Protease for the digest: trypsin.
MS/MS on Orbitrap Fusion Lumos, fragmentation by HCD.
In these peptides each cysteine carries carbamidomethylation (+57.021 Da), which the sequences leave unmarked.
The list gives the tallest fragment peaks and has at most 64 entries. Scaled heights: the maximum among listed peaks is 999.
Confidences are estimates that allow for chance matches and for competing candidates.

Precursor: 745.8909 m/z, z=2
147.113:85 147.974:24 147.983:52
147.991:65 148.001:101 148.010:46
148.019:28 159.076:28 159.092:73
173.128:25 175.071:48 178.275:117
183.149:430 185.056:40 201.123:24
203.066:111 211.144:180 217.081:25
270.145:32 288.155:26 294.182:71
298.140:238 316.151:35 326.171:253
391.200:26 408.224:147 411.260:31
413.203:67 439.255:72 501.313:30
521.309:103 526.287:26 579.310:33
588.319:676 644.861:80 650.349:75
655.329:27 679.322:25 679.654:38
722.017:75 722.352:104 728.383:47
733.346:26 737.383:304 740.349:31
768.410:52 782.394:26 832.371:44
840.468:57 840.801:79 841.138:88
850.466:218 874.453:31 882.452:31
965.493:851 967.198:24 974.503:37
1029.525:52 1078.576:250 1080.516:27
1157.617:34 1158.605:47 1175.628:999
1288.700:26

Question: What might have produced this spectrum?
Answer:
  DSLPIDLSELNFK (confident, 99%)

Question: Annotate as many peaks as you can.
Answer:
- 1175.628: y10+
- 965.493: y8+
- 588.319: y10++
- 183.149: int LP-CO
- 737.383: y6+
- 326.171: int PID
- 1078.576: y9+
- 298.140: b3-H2O+
- 850.466: y7+
- 211.144: int LP
- 408.224: y3+
- 203.066: b2+
- 521.309: y4+
- 147.113: y1+
- 644.861: y11++
- 650.349: y5+
- 439.255: int LPID
- 294.182: y2+
- 413.203: b4+
- 175.071: a2+
- 1158.605: y10-NH3+
- 185.056: b2-H2O+
- 316.151: b3+
- 1157.617: y10-H2O+
- 579.310: y10-H2O++
- 411.260: int SLPI
- 655.329: int PIDLSE
- 288.155: a3+
- 526.287: b5+
- 391.200: y3-NH3+
- 173.128: int SL-CO
- 217.081: int SE
- 201.123: int SL

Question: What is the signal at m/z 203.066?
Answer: The peak at m/z 203.066 is assigned to b2+, which represents the first 2 residues (DS), charge 1+.